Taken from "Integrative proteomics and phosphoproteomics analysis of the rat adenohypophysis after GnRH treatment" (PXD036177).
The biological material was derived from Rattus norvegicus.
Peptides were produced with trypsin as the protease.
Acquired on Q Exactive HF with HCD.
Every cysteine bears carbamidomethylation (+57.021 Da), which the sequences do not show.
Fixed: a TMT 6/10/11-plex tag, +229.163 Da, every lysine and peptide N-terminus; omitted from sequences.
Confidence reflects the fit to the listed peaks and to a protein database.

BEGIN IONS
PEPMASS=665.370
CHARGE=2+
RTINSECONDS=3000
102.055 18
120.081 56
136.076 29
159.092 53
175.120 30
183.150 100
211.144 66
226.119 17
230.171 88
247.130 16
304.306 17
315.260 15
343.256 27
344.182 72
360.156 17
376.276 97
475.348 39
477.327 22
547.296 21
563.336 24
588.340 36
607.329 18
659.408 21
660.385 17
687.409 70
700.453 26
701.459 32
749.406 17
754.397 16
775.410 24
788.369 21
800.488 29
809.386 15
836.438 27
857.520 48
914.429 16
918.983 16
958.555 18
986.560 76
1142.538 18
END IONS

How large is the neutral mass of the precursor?
Multiplying (m/z − 1.00728) by 2 gives a neutral mass of 1328.725 Da.

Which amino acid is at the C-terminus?
Aspartate, symbol D.

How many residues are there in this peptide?
Residues: 10.

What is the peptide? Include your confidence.
IMNVIGEPID
Confidence: near certain, 99%

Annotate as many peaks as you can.
- tag ion, 230.171
- b7+, 986.560
- y3+, 344.182
- b4+, 687.409
- b6+, 857.520
- b3+, 588.340
- b5+, 800.488
- b1+, 343.256
- imm E, 102.055
- y2+, 247.130
- a1+, 315.260

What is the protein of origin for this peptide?
ATP synthase F(1) complex catalytic subunit beta, mitochondrial (Atp5f1b, P10719), residues 144 to 153; it is shared, with other genes numbering 1.

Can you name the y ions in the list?
y2 and y3.

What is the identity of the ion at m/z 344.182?
The signal at m/z 344.182 corresponds to y3+, namely the last 3 residues (PID), charge 1+.

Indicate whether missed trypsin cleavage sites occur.
None were missed.